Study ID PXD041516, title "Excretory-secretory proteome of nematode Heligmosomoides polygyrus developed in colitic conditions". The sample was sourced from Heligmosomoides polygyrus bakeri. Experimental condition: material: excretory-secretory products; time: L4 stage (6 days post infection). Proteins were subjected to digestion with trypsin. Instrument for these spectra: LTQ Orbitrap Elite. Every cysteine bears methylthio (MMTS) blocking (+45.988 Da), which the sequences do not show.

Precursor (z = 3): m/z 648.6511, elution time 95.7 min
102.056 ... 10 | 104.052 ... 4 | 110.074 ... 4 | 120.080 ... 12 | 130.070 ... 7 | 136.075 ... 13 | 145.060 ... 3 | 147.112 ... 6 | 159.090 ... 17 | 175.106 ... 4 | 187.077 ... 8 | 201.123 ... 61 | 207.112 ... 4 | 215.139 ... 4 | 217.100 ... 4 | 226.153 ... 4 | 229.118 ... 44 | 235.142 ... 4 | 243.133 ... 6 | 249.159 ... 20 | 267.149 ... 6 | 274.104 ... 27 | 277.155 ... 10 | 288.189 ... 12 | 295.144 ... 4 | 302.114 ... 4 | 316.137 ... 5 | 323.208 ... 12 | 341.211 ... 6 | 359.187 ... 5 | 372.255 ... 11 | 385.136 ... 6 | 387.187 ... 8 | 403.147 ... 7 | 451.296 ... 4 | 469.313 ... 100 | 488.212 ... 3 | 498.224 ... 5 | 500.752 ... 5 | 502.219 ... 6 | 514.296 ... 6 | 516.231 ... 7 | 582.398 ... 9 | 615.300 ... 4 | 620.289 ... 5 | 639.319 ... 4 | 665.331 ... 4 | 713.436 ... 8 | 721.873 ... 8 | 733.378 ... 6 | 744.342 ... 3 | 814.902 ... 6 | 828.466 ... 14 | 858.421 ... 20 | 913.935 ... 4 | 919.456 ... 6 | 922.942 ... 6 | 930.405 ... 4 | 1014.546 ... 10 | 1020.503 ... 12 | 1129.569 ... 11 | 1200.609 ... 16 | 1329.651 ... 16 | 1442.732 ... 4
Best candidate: VESGEIEADWDMLPPKK (secure, 99%)
Modifications: none
Chemical formula: C86H134N20O29S
Monoisotopic mass: 1942.9346 Da
Error: -1.6 ppm
Share of listed intensity explained: 69%
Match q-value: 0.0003
Source protein: Calreticulin (crt, Q0VJ74)
Residues: 187-203
Taxon: Heligmosomoides polygyrus
Residues the ladder does not order: G4-E5, P14-K16
Assignments: 147.112 y1, 469.313 y4, 582.398 y5, 713.436 y6, 828.466 y7, 1014.546 y8, 1129.569 y9, 1200.609 y10, 1329.651 y11, 665.331 y11(2+), 1442.732 y12, 721.873 y12(2+), 814.902 y14(2+), 858.421 y15(2+), 922.942 y16(2+), 229.118 b2, 502.219 b5, 615.300 b6, 744.342 b7, 930.405 b9, 913.935 y16-H2O(2+), 201.123 a2, 145.060 SG internal, 215.139 EI-CO internal, 226.153 PK internal, 243.133 EI internal, 274.104 ESG internal, 302.114 DW internal, 323.208 PPK internal, 387.187 SGEI internal, 403.147 ESGE internal, 102.056 Imm-E, 104.052 Imm-M, 159.090 Imm-W
Another precursor seems to contribute: YLTWLTEDQK/2 at m/z 648.83, with 277.155 b2, 620.289 y5, 733.378 y6, 919.456 y7, 1020.503 y8